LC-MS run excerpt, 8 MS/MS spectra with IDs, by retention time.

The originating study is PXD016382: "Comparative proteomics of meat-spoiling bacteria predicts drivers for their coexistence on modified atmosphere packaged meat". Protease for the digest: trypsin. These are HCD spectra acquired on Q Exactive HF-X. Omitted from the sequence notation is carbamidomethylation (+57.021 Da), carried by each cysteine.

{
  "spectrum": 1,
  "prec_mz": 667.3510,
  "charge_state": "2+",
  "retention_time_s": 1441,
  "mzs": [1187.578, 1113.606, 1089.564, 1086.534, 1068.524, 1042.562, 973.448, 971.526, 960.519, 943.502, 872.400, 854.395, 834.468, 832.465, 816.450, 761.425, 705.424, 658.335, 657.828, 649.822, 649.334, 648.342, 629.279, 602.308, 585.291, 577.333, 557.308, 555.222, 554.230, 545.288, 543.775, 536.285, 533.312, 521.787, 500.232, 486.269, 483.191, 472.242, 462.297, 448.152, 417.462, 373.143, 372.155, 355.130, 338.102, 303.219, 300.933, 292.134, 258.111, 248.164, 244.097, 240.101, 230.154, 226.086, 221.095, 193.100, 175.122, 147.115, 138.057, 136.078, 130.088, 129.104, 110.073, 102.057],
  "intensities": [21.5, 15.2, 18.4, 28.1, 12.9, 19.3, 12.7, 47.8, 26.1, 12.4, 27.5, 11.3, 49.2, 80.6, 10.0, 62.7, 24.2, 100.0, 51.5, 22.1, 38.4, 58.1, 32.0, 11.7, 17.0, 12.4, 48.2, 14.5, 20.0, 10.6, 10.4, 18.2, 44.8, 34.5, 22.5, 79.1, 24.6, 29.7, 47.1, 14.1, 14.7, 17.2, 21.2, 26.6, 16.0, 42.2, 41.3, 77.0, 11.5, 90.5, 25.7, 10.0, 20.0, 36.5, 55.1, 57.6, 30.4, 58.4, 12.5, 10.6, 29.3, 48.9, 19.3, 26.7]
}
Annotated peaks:
147.115	y1+
248.164	y2+
462.297	y4+
577.333	y5+
705.424	y6+
834.468	y7+
971.526	y8+
486.269	y8++
1042.562	y9+
521.787	y9++
1113.606	y10+
557.308	y10++
221.095	b2+
292.134	b3+
500.232	b5+
629.279	b6+
872.400	b8+
973.448	b9+
1086.534	b10+
543.775	b10++
1187.578	b11+
129.104	y1-H2O+
130.088	y1-NH3+
230.154	y2-H2O+
816.450	y7-H2O+
854.395	b8-H2O+
1068.524	b10-H2O+
585.291	b11-H2O++
193.100	a2+
102.057	Imm-E
110.073	Imm-H
136.078	Imm-Y
Proposed peptides:
* GYAAHEKDTLTK [high, 99%]
Source protein: LemA family protein (RAK27_03005, A0AAW9JZN5)
Taxon: Carnobacterium maltaromaticum
Order not fixed by the main ion series: G1-Y2

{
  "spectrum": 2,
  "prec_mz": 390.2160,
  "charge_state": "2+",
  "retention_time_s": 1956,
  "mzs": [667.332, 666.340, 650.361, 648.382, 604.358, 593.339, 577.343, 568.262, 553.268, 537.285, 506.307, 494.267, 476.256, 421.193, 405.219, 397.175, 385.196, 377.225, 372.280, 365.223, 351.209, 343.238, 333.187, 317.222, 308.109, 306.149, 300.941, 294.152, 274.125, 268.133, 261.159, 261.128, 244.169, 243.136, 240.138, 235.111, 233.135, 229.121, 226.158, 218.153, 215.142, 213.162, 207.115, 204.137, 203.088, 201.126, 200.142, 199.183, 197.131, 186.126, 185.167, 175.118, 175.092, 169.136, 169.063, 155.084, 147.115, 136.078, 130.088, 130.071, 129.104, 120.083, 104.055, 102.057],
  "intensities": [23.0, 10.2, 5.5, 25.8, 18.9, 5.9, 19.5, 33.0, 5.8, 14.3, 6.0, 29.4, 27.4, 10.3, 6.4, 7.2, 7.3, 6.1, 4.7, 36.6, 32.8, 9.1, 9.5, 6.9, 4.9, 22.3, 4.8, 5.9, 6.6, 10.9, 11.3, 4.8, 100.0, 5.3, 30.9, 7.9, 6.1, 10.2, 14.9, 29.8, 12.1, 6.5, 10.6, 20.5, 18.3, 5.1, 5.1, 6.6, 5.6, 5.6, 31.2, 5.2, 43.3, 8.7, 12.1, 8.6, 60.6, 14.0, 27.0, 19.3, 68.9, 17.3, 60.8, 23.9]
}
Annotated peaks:
147.115	y1+
244.169	y2+
343.238	y3+
506.307	y4+
577.343	y5+
648.382	y6+
203.088	b2+
274.125	b3+
129.104	y1-H2O+
130.088	y1-NH3+
226.158	y2-H2O+
175.092	a2+
306.149	AAY internal
405.219	AAYV internal
104.055	Imm-M
136.078	Imm-Y
Proposed peptides:
* MAAYVPK [high, 99%]
Source protein: GTP cyclohydrolase 1 type 2 homolog (RAK27_04765, A0AAW9JWE0)
Taxon: Carnobacterium maltaromaticum
Order not fixed by the main ion series: none
Probable co-eluting peptide: EGVEFAK (2+), giving y2+ 218.153, y3+ 365.223, y4+ 494.267, y5+ 593.339, y6+ 650.361

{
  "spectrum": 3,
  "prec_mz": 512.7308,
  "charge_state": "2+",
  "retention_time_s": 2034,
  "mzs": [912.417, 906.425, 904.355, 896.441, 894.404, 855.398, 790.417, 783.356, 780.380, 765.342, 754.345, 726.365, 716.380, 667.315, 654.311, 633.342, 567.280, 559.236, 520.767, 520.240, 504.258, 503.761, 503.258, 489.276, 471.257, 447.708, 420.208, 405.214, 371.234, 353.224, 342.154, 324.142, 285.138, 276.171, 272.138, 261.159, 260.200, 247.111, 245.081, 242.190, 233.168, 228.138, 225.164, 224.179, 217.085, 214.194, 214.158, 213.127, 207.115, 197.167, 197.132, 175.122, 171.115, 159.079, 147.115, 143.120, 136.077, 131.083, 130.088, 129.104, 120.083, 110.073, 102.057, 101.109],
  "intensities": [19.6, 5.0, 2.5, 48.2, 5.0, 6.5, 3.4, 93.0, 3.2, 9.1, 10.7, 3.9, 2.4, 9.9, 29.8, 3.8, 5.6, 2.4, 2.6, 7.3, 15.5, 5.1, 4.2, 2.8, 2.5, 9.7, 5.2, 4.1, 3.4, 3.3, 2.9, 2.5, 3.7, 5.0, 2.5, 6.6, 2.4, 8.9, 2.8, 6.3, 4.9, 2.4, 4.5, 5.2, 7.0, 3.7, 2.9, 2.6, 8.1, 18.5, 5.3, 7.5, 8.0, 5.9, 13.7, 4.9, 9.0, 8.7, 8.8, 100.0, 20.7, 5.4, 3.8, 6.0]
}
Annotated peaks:
147.115	y1+
633.342	y5+
780.380	y6+
245.081	b2+
130.088	y1-NH3+
217.085	a2+
Proposed peptides:
* DEM(+15.99)NSWVK [fairly high, 90%]
Source protein: asparagine synthase (glutamine-hydrolyzing) (asnB, A0AAW9JPU1)
Taxon: Carnobacterium maltaromaticum
Order not fixed by the main ion series: D1-E2, N4-V7

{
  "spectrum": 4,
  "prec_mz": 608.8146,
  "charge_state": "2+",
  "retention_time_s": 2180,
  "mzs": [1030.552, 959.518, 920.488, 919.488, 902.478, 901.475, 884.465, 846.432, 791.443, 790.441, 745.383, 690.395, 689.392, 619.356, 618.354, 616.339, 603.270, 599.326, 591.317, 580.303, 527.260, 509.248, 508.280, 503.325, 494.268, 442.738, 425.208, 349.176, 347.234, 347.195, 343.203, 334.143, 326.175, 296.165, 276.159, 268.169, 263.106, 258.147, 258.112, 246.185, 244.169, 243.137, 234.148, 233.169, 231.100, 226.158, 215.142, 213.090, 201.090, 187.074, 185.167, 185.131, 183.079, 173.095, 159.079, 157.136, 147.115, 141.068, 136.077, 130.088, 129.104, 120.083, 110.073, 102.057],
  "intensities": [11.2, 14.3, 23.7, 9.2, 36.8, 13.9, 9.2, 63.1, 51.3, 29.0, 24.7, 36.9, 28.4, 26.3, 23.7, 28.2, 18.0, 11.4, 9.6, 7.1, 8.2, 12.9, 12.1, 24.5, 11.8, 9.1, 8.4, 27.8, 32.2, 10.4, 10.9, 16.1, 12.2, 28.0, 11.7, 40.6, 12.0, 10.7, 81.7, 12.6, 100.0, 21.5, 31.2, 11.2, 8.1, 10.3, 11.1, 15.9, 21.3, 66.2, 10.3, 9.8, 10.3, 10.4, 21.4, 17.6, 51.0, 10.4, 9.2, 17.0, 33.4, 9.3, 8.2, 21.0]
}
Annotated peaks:
147.115	y1+
244.169	y2+
616.339	y6+
745.383	y7+
846.432	y8+
959.518	y9+
1030.552	y10+
580.303	y11++
187.074	b2+
258.112	b3+
129.104	y1-H2O+
130.088	y1-NH3+
226.158	y2-H2O+
159.079	a2+
258.147	GSI internal
326.175	IDP internal
102.057	Imm-E
Proposed peptides:
* GEALTEGSIDPK [high, 99%]
Order not fixed by the main ion series: G7-D10

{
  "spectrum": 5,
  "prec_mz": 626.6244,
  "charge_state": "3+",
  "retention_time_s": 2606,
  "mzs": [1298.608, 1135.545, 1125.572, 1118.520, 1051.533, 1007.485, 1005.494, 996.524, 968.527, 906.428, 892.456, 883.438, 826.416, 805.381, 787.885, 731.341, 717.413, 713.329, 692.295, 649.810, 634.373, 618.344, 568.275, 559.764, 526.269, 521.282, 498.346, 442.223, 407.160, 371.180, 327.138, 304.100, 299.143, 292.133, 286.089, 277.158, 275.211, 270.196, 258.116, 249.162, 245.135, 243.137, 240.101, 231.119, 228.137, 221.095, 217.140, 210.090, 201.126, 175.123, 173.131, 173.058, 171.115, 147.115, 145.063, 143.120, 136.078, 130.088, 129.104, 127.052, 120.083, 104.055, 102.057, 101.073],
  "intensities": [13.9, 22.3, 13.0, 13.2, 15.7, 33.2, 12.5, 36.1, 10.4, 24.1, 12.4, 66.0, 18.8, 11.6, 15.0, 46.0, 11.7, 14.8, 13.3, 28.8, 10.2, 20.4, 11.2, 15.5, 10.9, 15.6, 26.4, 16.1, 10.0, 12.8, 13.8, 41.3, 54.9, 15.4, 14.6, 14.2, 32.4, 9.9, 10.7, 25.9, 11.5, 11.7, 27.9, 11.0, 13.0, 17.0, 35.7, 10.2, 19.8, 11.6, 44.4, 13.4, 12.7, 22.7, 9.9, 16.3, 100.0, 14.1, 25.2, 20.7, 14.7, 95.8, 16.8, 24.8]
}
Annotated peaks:
147.115	y1+
275.211	y2+
521.282	y4+
634.373	y5+
892.456	y7+
1007.485	y8+
1135.545	y9+
568.275	y9++
1298.608	y10+
649.810	y10++
731.341	y11++
787.885	y12++
173.058	b2+
304.100	b3+
129.104	y1-H2O+
130.088	y1-NH3+
1118.520	y9-NH3+
559.764	y9-NH3++
286.089	b3-H2O+
145.063	a2+
217.140	MI-CO internal
243.137	EI internal
245.135	MI internal
249.162	IY-CO internal
277.158	IY internal
292.133	YQ internal
299.143	YY-CO internal
327.138	YY internal
407.160	YQD internal
101.073	Imm-Q
102.057	Imm-E
104.055	Imm-M
136.078	Imm-Y
Proposed peptides:
* GDMIYYQDEEIMDKK [high, 99%]
Source protein: UDP-N-acetylmuramoylalanine--D-glutamate ligase (murD, A0AAW9K2X2)
Taxon: Carnobacterium maltaromaticum
Order not fixed by the main ion series: G1-D2, M12-D13
Probable co-eluting peptide: FTVTIDSADER (2+), giving y6+ 692.295, y7+ 805.381, y8+ 906.428, y9+ 1005.494

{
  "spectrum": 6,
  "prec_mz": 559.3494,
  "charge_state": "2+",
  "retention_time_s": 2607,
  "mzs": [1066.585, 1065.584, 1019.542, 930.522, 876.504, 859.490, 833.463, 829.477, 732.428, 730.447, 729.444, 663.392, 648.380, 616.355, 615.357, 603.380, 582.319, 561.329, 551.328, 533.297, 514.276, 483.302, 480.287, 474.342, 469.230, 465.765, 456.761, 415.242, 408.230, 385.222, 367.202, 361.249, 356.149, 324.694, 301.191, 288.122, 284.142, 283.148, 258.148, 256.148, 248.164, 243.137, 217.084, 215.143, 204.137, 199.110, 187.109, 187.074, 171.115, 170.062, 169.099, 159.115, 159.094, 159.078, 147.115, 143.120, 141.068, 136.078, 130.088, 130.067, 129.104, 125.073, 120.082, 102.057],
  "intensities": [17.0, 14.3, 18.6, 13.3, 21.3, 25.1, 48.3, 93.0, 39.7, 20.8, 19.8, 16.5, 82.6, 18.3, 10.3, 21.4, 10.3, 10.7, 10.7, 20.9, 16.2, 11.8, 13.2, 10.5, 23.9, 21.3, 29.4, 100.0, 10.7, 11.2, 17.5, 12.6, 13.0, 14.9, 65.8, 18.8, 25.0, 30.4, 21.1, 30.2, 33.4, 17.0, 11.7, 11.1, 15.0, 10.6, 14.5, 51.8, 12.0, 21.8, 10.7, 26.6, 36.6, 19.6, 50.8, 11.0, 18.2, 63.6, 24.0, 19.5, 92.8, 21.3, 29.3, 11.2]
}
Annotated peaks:
147.115	y1+
204.137	y2+
408.230	y4+
663.392	y7+
876.504	y9+
129.104	y1-H2O+
130.088	y1-NH3+
187.109	y2-NH3+
120.082	Imm-F
Proposed peptides:
* KINVGVVFGGK [fairly high, 90%]
Source protein: D-alanine--D-alanine ligase (ddl, A0AAW9K9A8)
Taxon: Carnobacterium maltaromaticum
Order not fixed by the main ion series: K1-I2, N3-V4, G5-V7, F8-G9

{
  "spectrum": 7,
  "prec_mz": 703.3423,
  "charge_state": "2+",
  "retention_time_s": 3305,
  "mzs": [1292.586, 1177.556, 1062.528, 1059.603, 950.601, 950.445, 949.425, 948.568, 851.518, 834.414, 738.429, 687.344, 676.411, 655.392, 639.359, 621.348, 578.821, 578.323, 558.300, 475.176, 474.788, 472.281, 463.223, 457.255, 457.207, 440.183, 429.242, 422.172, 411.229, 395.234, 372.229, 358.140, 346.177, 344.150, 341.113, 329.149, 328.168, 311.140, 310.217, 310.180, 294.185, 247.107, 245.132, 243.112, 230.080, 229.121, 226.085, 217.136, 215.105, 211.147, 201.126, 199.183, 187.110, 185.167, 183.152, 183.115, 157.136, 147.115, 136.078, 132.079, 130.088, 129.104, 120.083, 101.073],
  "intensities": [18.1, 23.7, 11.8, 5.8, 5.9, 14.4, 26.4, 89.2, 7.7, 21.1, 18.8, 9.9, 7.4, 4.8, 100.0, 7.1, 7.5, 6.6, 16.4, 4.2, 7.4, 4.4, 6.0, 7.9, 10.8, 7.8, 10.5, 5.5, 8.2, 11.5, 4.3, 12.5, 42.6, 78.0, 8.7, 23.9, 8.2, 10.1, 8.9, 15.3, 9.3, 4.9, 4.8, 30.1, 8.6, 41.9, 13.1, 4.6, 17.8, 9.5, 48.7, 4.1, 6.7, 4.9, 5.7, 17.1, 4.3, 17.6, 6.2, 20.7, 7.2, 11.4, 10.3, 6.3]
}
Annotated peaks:
147.115	y1+
310.180	y2+
457.255	y3+
558.300	y4+
687.344	y5+
834.414	y6+
1062.528	y8+
1177.556	y9+
1292.586	y10+
229.121	b2+
344.150	b3+
949.425	b8+
129.104	y1-H2O+
130.088	y1-NH3+
201.126	a2+
120.083	Imm-F
136.078	Imm-Y
Proposed peptides:
* LDDIDFETFYK [high, 99%]
Source protein: Metal-dependent carboxypeptidase (RAK27_17710, A0AAW9K7C6)
Taxon: Carnobacterium maltaromaticum
Order not fixed by the main ion series: I4-D5

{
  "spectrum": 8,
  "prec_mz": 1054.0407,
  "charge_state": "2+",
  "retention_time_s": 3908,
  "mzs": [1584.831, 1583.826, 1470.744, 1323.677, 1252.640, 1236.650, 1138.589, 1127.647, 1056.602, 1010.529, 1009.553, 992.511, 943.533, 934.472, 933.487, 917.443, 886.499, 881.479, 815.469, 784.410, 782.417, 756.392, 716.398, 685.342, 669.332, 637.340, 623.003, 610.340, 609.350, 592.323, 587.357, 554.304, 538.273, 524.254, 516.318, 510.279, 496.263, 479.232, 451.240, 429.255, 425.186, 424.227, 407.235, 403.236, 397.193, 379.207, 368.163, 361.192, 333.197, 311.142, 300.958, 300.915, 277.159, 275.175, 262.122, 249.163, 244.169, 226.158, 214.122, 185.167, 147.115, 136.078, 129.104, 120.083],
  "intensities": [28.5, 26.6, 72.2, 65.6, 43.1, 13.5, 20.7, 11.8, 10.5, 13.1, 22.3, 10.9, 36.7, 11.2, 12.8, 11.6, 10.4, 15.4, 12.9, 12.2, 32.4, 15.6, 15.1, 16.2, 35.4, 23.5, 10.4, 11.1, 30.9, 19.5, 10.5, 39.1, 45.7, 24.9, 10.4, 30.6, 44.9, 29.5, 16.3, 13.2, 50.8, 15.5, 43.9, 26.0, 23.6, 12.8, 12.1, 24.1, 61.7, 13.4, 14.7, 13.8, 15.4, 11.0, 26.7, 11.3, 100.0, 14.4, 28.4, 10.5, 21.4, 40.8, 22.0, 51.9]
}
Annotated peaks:
147.115	y1+
244.169	y2+
407.235	y3+
554.304	y4+
669.332	y5+
782.417	y6+
881.479	y7+
1009.553	y8+
1138.589	y9+
1252.640	y10+
1323.677	y11+
1470.744	y12+
1583.826	y13+
214.122	b3+
361.192	b4+
524.254	b5+
637.340	b6+
784.410	b7+
226.158	y2-H2O+
992.511	y8-NH3+
129.104	a2+
333.197	a4+
496.263	a5+
609.350	a6+
249.163	YL-CO internal
262.122	GGF internal
277.159	YL internal
311.142	FY internal
368.163	GFY internal
424.227	FYL internal
425.186	GGFY internal
120.083	Imm-F
136.078	Imm-Y
1584.831	y13+ 13C
Proposed peptides:
* VGGFYLFANEQVLDFYPK [high, 99%]
Source protein: GNAT family N-acetyltransferase (RAK27_07090, A0AAW9JY39)
Taxon: Carnobacterium maltaromaticum
Order not fixed by the main ion series: V1-G3